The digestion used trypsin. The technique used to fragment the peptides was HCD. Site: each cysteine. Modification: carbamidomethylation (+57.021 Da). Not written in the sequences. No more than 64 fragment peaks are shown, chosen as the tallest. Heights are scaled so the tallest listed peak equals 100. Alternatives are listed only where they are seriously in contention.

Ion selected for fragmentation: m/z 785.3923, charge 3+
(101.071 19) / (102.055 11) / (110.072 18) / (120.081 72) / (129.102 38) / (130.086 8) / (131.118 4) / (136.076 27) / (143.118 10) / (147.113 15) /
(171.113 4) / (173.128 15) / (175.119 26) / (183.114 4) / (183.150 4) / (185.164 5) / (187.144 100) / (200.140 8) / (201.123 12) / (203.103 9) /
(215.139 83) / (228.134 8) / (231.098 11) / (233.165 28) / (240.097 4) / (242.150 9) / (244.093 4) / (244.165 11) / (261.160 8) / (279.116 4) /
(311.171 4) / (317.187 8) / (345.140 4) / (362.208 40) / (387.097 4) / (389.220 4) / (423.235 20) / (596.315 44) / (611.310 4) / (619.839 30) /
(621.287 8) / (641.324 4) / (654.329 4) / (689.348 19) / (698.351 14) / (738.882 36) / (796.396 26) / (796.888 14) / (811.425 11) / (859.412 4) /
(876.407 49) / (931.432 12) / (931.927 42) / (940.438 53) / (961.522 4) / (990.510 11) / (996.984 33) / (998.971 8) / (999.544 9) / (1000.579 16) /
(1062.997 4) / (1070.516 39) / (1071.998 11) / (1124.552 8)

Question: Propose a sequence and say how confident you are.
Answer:
1. TLFIQCDVADQQQLRDTFR (confidence 99%)

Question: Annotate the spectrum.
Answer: 101.071: imm Q; 120.081: imm F; 143.118: internal VA-CO; 171.113: internal VA; 175.119: y1; 187.144: a2; 215.139: b2; 233.165: internal LF-CO; 242.150: internal IQ; 244.093: internal DQ; 261.160: internal LF; 362.208: b3; 389.220: internal FIQ; 423.235: y3; 596.315: y9++; 689.348: y11++; 738.882: y12++; 796.396: y13++; 876.407: y14++; 931.432: y15-H2O++; 931.927: y15-NH3++; 940.438: y15++; 996.984: y16++; 1070.516: y17++

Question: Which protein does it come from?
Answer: 15-hydroxyprostaglandin dehydrogenase [NAD(+)] (HPGD, P15428), residues 58 to 76.

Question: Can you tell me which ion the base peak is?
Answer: The signal at m/z 187.144 is annotated a2: the first 2 residues (TL), charge 1+, minus CO.

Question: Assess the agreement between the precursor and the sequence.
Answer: The expected m/z is 785.3901, making the error +2.8 ppm.